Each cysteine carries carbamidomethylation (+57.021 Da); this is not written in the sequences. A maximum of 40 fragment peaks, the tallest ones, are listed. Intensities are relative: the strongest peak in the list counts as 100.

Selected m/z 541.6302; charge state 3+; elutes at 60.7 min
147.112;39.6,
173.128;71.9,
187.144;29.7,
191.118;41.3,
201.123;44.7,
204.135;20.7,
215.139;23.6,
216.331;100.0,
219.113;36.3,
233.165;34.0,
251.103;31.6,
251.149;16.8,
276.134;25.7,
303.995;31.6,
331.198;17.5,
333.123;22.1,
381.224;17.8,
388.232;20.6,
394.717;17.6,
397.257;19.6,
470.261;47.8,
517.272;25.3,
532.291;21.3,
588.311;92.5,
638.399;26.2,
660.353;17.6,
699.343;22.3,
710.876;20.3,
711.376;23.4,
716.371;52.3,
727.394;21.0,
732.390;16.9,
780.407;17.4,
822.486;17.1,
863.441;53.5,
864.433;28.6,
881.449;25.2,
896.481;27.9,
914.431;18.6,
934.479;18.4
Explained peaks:
147.112 → y1+
397.257 → y3+
638.399 → y5+
727.394 → b6+
896.481 → y7+
Proposed peptide: KVQELEEELQHLK
Probability: 0.90
Alternative assignments: nothing close
Theoretical neutral mass: 1621.8675 Da
Precursor mass error: +0.8 ppm
Taxon: Bos taurus
Probably mixed in: FAFQAEVNR (2+), giving b2+ 219.113, y3+ 388.232, y4+ 517.272, y5+ 588.311, y6+ 716.371

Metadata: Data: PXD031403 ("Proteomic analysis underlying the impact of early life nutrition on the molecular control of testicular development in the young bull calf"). The sample was taken from Bos taurus. Testis tissue homogenized, digested with PreOmics iST kit; label-free DDA on Q Exactive HF-X with M-Class UPLC, C18 column, 85 min gradient. Sample details: material: testes parenchyma. Enzyme used for proteolysis: trypsin. Tandem mass spectra were obtained by HCD.